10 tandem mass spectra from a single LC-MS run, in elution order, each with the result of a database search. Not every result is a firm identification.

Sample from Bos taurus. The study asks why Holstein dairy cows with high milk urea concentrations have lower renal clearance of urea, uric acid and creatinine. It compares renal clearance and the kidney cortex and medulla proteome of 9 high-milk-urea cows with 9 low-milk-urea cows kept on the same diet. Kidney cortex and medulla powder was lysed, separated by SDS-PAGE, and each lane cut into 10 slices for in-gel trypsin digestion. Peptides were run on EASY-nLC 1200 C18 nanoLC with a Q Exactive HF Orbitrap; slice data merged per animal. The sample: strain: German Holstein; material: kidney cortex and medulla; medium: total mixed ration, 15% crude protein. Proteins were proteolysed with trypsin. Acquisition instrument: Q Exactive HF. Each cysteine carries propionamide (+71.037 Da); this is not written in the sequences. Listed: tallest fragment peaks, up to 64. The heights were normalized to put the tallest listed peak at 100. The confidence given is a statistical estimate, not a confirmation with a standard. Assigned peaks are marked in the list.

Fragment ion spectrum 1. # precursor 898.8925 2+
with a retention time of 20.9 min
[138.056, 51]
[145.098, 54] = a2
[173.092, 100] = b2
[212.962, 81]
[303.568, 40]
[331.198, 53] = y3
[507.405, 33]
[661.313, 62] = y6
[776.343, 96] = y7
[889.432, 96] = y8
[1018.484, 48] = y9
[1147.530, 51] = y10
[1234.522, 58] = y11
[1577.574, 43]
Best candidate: TASSDTSEELN(deam)SQDSPK (prob. 90%)
Mods: deamidation on N11 | Elemental formula: C70H113N19O36 | Monoisotopic mass: 1795.7596 Da | Order not shown by the fragments: T1-A2, S3-T6, S12-D14, S15-K17

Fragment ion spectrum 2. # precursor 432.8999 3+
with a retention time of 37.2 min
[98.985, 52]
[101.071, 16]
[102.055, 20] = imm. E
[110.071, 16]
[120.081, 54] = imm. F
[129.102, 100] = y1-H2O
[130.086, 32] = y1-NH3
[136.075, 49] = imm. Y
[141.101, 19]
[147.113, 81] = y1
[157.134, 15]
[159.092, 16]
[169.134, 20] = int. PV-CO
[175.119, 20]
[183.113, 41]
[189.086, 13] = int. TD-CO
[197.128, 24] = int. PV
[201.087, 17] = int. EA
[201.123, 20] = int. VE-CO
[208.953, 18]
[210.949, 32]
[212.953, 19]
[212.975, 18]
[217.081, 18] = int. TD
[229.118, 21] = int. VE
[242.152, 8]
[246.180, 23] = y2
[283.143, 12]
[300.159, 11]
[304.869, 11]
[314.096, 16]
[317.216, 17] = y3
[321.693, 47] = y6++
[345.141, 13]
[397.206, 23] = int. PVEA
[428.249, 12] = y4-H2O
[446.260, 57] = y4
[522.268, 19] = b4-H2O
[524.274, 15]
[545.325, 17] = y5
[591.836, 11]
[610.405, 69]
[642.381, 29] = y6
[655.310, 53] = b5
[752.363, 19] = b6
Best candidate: KFYTDPVEAVK (prob. 99%)
Mods: none | Elemental formula: C61H93N13O18 | Monoisotopic mass: 1295.6762 Da | Termini: one end was not made by the enzyme | Order not shown by the fragments: K1-D5

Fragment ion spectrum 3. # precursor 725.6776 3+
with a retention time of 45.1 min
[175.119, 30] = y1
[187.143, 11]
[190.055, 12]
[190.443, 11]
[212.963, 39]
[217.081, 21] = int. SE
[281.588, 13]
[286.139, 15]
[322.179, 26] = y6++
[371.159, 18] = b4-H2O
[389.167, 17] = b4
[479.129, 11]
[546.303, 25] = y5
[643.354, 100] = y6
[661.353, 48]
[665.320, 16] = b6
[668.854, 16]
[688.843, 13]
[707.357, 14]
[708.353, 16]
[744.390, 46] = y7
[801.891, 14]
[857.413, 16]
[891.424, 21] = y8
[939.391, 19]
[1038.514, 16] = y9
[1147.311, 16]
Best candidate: ATSEIYQNQTFM(ox)TPGSNLR isolated at M+1 (prob. 85%)
Mods: oxidation on M12 | Elemental formula: C92H144N26O33S | Monoisotopic mass: 2173.0110 Da | Order not shown by the fragments: A1-E4, I5-Y6, Q7-T10, G15-L18

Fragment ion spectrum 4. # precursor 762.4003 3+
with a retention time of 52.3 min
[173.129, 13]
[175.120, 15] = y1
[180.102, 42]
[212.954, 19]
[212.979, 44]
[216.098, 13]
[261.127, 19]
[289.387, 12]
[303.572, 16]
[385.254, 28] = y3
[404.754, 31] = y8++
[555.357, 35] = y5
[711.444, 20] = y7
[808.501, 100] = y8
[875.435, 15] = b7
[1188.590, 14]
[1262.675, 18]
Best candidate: NKPYVSWPSSGGSEPGVAVPLR isolated at M+1 (prob. 90%)
Mods: none | Elemental formula: C103H158N28O31 | Monoisotopic mass: 2283.1648 Da | Order not shown by the fragments: N1-W7, P8-E14, G16-V17, A18-V19, P20-L21

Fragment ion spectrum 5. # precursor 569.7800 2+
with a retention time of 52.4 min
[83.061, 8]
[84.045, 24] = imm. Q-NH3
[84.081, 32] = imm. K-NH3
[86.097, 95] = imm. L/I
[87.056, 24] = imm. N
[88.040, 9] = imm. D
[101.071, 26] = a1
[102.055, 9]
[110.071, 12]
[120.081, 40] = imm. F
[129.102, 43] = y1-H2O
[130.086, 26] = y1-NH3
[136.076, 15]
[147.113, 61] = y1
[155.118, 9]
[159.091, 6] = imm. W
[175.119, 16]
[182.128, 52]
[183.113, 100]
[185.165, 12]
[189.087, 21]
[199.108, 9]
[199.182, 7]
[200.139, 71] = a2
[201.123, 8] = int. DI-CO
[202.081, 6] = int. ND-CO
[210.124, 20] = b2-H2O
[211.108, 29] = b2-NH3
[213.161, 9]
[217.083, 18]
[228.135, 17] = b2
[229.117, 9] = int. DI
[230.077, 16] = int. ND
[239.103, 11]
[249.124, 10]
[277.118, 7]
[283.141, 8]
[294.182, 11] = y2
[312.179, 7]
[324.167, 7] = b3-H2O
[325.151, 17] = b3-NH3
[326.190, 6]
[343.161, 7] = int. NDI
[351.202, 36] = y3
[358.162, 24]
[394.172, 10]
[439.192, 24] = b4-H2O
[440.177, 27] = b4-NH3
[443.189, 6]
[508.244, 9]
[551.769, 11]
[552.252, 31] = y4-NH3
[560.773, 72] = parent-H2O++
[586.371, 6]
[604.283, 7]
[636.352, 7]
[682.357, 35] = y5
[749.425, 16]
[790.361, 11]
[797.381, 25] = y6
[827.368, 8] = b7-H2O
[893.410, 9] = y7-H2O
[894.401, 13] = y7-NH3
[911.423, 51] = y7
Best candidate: QVNDIW(diox)GFK (prob. 90%)
Mods: dioxidation on W6 | Elemental formula: C52H75N13O16 | Monoisotopic mass: 1137.5455 Da | Order not shown by the fragments: Q1-V2, I5-W6

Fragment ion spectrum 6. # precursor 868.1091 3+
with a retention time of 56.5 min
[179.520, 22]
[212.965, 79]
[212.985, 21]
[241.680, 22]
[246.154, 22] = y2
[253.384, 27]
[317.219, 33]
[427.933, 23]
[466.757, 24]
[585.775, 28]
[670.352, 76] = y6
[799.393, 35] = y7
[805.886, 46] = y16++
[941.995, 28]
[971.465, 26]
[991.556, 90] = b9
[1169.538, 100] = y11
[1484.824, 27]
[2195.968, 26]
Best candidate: TPPRDLPTIPGVTSPTGDEPPTEAR isolated at M+1 (prob. 60%)

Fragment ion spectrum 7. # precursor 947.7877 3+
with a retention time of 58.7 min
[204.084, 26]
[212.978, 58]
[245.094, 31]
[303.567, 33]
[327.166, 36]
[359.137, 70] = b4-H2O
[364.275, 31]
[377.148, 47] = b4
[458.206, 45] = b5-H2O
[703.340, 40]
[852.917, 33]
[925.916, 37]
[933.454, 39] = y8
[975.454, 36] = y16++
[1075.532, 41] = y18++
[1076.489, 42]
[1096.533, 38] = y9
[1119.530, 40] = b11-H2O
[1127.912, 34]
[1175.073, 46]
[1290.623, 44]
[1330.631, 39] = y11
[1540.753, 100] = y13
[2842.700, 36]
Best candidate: SAMSVQSSLVM(ox)YPIYAYGSEEQKQK isolated at M+1 (prob. 90%)
Mods: oxidation on M11 | Elemental formula: C124H194N30O42S2 | Monoisotopic mass: 2839.3408 Da | Order not shown by the fragments: S1-S4, V5-S7, S8-L9, V10-Y12, P13-I14, Y15-A16, G18-K25

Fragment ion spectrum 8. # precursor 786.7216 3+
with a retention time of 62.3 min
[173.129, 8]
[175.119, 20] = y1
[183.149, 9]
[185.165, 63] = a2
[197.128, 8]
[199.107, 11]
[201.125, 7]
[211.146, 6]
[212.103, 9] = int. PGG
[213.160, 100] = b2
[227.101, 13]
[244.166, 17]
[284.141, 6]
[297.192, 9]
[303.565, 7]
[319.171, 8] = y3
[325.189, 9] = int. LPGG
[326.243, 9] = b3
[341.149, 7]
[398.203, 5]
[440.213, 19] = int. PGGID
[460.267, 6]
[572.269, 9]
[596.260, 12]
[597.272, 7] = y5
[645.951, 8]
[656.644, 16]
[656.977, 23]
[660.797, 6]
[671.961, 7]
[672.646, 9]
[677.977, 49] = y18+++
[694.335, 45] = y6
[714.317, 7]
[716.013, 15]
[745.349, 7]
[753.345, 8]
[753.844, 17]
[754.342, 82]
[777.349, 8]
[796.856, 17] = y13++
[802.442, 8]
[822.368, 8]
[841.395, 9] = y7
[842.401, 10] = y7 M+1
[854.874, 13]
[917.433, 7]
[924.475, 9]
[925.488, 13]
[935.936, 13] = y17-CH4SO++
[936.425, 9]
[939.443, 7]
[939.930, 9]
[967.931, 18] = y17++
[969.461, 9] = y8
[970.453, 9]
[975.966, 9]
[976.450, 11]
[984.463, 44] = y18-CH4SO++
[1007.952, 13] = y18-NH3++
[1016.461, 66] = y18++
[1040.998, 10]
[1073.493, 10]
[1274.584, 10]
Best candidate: LVLPGGIDTHTHM(ox)QFPFMGSR isolated at M+1 (prob. 98%)
Mods: oxidation on M13 | Elemental formula: C105H161N29O29S2 | Monoisotopic mass: 2356.1456 Da | Order not shown by the fragments: L1-V2, G5-D8, T9-M13, F17-M18, G19-S20

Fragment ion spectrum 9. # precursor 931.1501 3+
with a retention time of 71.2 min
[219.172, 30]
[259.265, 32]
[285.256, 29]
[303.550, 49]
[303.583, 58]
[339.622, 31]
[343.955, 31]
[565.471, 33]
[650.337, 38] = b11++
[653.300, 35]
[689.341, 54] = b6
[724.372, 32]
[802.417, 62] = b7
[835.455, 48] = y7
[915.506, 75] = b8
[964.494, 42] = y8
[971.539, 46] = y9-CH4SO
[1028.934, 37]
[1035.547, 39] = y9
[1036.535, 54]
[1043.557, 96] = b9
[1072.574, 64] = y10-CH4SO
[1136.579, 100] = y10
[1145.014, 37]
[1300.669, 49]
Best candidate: FRAGQELLQQQQGGITAEVMM(ox)GILR isolated at M+1 (prob. 45%); else FRAGQELLQQQQGGITAEVM(ox)MGILR isolated at M+1 (prob. 40%)

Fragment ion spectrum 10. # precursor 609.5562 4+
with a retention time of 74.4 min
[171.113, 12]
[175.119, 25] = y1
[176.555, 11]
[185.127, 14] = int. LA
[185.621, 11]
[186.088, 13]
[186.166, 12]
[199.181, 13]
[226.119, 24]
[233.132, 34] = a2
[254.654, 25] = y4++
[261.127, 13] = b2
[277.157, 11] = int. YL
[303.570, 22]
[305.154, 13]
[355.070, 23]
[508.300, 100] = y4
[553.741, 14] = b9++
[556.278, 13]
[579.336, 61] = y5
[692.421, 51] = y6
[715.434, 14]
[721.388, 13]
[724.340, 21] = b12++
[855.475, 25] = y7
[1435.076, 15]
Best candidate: M(ox)LDEMKDNLLLDMYLAPHVR isolated at M+2 (prob. 85%); else MLDEM(ox)KDNLLLDMYLAPHVR isolated at M+2 (prob. 5%)
Mods: oxidation on M1 | Elemental formula: C106H173N27O32S3 | Monoisotopic mass: 2432.1902 Da | Order not shown by the fragments: M1-L2, D3-L9, L10-D12, P17-V19